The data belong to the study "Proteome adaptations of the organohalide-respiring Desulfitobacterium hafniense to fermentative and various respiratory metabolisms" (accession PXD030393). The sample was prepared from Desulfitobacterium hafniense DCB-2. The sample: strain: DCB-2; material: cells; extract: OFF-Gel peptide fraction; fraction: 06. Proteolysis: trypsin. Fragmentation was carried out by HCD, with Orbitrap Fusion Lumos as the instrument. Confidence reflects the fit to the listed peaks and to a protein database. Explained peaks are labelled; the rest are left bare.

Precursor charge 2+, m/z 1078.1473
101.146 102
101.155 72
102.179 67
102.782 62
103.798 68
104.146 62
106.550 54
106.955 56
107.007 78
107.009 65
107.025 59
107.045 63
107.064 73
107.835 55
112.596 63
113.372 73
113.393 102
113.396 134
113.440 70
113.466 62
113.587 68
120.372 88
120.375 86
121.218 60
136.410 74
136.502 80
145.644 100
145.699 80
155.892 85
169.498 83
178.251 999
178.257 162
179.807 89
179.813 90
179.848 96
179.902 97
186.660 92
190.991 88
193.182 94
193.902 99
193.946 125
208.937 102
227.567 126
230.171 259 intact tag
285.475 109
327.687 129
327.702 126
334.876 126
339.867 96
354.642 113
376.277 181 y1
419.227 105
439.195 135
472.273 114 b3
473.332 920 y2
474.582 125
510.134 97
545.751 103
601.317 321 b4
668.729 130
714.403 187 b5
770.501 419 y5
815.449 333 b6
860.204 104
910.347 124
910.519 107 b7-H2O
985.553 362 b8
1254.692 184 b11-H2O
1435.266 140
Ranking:
1. (+229.16)-QGGELTIGVSTLPSLPK(+229.16): high, 99%
Modified residues: a TMT 6/10/11-plex tag on the N-terminus and a TMT 6/10/11-plex tag on K17
Formula: C91[13C]8H169N21[15N]2O29
Calculated monoisotopic mass: 2154.2666 Da
Intensity explained: 35%
Bonds covered: 8 of 16
Source protein: Glutamine synthetase catalytic region (Dhaf_1327, B8G265)
Observed mass: 2154.280 Da
Order not shown by the fragments: Q1-G3, I7-G8, V9-L12, P13-L15